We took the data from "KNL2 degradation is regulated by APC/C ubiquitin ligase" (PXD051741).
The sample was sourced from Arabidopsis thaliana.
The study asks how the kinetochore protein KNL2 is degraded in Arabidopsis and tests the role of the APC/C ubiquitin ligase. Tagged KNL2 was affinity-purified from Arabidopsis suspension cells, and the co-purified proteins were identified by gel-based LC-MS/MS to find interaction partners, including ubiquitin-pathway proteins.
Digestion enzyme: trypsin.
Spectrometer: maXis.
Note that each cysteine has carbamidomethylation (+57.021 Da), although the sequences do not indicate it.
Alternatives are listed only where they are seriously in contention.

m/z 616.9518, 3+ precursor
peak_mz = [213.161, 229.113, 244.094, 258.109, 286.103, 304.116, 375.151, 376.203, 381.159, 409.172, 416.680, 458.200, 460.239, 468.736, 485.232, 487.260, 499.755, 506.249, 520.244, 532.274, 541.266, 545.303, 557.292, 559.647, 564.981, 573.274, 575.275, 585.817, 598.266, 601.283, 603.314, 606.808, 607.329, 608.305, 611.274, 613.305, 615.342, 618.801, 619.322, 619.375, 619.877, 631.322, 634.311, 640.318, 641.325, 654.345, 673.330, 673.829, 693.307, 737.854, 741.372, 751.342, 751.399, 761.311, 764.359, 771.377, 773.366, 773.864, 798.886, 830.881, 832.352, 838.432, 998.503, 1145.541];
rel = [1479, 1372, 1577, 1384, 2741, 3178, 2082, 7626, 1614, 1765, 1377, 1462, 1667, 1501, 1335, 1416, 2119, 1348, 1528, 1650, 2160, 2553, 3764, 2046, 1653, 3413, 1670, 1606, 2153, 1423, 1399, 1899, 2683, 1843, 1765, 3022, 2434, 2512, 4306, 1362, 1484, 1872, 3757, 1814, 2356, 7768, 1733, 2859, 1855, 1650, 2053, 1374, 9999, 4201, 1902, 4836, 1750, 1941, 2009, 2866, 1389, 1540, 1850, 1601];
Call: TSDAETVM[Oxidation]NIHQTTER
ID confidence: 99%
Lower-ranked matches: -
Mass error: +0.9 ppm; Explained intensity: 29%; Bond coverage: 9 of 15; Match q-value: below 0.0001; Observed mass: 1847.834 Da; Residues whose order the peaks leave open: T1-S2, T6-V7, N9-I10, T13-R16
Peak assignments: 506.249 -> y4, 634.311 -> y5, 771.377 -> y6, 998.503 -> y8, 499.755 -> y8(2+), 1145.541 -> y9, 573.274 -> y9(2+), 673.330 -> y11(2+), 737.854 -> y12(2+), 773.366 -> y13(2+), 830.881 -> y14(2+), 304.116 -> b3, 375.151 -> b4, 741.372 -> y13-CH4SO(2+), 764.359 -> y13-H2O(2+), 798.886 -> y14-CH4SO(2+), 286.103 -> b3-H2O, 611.274 -> precursor-NH3(3+), 773.864 -> y13(2+) M+1